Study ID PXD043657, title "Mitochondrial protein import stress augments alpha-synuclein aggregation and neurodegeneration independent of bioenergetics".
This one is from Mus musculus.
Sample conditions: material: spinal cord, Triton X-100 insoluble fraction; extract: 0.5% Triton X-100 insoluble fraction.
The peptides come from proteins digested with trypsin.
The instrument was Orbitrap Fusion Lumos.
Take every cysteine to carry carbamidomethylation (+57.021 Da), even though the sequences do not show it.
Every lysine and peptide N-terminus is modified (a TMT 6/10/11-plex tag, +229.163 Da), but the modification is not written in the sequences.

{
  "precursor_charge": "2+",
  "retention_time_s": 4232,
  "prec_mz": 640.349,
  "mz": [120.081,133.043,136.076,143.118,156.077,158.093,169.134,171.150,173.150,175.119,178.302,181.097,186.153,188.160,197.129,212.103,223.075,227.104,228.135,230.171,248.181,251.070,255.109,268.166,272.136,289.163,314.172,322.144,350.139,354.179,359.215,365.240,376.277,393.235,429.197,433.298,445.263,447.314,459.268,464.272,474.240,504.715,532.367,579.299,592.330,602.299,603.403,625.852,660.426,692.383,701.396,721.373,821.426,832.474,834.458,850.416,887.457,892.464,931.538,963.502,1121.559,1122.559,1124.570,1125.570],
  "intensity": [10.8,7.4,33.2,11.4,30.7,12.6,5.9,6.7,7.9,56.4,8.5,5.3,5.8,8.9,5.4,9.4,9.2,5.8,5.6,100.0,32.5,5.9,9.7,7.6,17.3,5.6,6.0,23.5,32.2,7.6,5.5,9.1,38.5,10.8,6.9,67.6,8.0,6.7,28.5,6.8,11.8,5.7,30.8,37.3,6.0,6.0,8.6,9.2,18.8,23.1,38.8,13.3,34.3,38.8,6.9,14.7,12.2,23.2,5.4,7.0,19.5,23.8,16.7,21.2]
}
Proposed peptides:
1. YADLEAVNR (0.99)
Molecular formula: C53[13C]4H91N14[15N]O18 | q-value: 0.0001 | Observed mass: 1278.683 Da | Residues the ladder does not order: none
Peak assignments: 136.076 [imm Y] | 158.093 [y1-NH3] | 175.119 [y1] | 230.171 [tag ion] | 272.136 [y2-NH3] | 289.163 [y2] | 314.172 [internal-LEA] | 365.240 [a1] | 393.235 [b1] | 429.197 [internal-ADLE] | 459.268 [y4] | 464.272 [b2] | 579.299 [b3] | 692.383 [b4] | 701.396 [y6] | 821.426 [b5] | 887.457 [y8] | 892.464 [b6]